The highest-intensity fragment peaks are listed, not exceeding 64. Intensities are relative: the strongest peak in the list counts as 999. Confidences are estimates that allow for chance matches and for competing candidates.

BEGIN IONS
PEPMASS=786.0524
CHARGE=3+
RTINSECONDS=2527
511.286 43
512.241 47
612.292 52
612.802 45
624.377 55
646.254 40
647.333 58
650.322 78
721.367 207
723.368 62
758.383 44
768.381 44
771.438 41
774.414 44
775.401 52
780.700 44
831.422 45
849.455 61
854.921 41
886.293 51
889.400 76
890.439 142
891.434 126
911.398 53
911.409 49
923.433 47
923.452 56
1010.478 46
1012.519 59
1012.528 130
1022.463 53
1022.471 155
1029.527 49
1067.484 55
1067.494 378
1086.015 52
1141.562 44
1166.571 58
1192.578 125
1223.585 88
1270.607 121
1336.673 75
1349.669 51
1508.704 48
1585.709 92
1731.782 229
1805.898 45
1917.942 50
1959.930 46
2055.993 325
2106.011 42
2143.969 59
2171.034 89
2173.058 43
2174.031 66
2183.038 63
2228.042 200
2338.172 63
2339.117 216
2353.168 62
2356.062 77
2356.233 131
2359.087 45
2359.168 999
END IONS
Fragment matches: 650.322: y5, 721.367: y6, 849.455: y7, 1012.519: y8, 1141.562: y9, 1270.607: y10, 1585.709: y13, 923.433: y15++, 2055.993: y17, 2171.034: y18, 1086.015: y18++, 2228.042: y19, 511.286: b5, 771.438: b7, 1805.898: b16
Candidate peptides:
  KGDPIIFAEDEEYKAVNFDR, 99%
Elemental formula: C106H158N26O35 | Bonds covered: 12 of 19 | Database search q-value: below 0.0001 | Neutral mass: 2355.135 Da

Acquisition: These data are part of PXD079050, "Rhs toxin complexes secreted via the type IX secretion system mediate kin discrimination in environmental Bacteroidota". The sample comes from Chryseobacterium nematophagum. Sample details: material: culture supernatant (secreted proteins); genotype: wild type; time: overnight culture; extract: TCA precipitation. Proteins were subjected to digestion with trypsin. The data come from timsTOF HT.